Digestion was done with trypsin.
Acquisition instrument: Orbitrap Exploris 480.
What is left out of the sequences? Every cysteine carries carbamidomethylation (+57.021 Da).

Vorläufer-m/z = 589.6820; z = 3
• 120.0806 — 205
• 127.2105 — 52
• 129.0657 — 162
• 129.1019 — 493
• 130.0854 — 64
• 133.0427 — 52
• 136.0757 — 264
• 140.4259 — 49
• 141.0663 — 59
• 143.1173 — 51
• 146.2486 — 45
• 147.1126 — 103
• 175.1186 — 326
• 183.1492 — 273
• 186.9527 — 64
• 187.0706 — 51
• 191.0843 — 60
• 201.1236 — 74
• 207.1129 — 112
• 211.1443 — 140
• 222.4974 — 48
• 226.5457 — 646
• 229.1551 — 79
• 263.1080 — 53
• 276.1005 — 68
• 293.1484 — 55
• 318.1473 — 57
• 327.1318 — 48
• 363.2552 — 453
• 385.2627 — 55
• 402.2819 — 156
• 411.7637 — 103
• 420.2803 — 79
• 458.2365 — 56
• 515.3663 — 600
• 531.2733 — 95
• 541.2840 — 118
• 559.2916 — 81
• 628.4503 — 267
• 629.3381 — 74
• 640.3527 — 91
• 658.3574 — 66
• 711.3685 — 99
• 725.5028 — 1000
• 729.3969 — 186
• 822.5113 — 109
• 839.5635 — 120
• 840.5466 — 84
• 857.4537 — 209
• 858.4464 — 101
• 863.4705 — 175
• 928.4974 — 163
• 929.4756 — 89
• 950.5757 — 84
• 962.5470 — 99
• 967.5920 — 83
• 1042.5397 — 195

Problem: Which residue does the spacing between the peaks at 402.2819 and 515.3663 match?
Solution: Measured gap 113.0844 versus residue mass 113.0841: a match to leucine or isoleucine (L/I).

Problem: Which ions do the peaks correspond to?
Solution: 175.1186 y1, 402.2819 y3, 515.3663 y4, 628.4503 y5, 725.5028 y6, 363.2552 y6^2, 420.2803 y7^2, 187.0706 b2, 559.2916 b5, 658.3574 b6, 729.3969 b7, 857.4537 b9, 928.4974 b10, 1042.5397 b11, 822.5113 y7-17, 411.7637 y7-17^2, 950.5757 y9-17, 541.2840 b5-18, 640.3527 b6-18, 129.0657 int. AG, 183.1492 int. PI-28, 211.1443 int. PI

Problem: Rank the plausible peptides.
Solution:
- EGLKMVAAGANPILVKR (99%)

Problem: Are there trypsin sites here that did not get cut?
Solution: Uncut after K4 and K16; total 2.

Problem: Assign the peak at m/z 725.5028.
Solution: The ion at m/z 725.5028 is y6, corresponding to the last 6 residues (PILVKR), charge 1+.

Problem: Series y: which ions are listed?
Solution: y1, y3, y4, y5, y6 and y7.